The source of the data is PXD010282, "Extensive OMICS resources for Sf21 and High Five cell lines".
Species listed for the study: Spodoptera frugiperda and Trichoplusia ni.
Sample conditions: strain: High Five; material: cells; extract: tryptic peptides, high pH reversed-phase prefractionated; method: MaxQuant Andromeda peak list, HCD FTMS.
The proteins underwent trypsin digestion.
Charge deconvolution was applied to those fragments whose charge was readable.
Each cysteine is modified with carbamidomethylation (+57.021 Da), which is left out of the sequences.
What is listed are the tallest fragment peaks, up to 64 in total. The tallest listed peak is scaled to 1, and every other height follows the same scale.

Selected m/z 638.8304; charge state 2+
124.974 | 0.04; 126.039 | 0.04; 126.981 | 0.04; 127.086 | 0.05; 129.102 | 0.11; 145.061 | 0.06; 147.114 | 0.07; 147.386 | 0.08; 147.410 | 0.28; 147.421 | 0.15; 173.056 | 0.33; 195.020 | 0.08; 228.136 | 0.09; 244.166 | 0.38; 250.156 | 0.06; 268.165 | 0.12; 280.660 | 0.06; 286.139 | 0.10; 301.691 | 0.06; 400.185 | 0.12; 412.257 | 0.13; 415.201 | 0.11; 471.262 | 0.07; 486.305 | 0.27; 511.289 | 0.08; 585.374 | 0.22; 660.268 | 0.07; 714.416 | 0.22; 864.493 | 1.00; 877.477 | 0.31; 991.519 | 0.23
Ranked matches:
* [Carbamyl]-ELNYEVGGKPK, probability 90%
PTMs: carbamylation on the N-terminus
Calculated monoisotopic mass: 1275.6459 Da
Bond coverage: 8 of 10
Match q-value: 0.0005
Species: Trichoplusia ni
Peak identities: y_1-H2O 129.102, a_1 145.061, y_1 147.114, b_1 173.056, int LN 228.136, y_2 244.166, b_2 286.139, b_3 400.185, y_4-NH3 412.257, y_5 486.305, y_6 585.374, y_7 714.416, y_8 877.477, y_9 991.519